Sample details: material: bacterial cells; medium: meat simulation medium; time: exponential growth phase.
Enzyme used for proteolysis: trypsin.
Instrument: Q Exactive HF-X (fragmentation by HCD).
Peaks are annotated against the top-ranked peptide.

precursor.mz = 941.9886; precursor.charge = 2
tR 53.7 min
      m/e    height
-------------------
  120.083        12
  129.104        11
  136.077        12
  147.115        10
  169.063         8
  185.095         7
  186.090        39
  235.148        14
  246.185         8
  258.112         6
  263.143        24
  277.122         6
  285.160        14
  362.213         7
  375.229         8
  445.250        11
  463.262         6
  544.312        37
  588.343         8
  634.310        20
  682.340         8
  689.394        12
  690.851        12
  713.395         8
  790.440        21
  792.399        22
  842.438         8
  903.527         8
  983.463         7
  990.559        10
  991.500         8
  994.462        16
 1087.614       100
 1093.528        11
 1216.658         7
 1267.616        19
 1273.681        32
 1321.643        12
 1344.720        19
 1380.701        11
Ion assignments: 147.115 y1 +K, 792.399 y7, 994.462 y9 +SD, 1093.528 y10 +V, 1321.643 y12 +DL, 263.143 b2 +VY, 362.213 b3 +V, 463.262 b4 +T, 790.440 b7 +VDL, 129.104 y1-H2O, 445.250 b4-H2O, 235.148 a2, 120.083 Imm-F, 136.077 Imm-Y
Best hit: VYVTVDLVSDP[+15.9949]VDNGFK, probability 0.65
Measured neutral mass: 1881.963 Da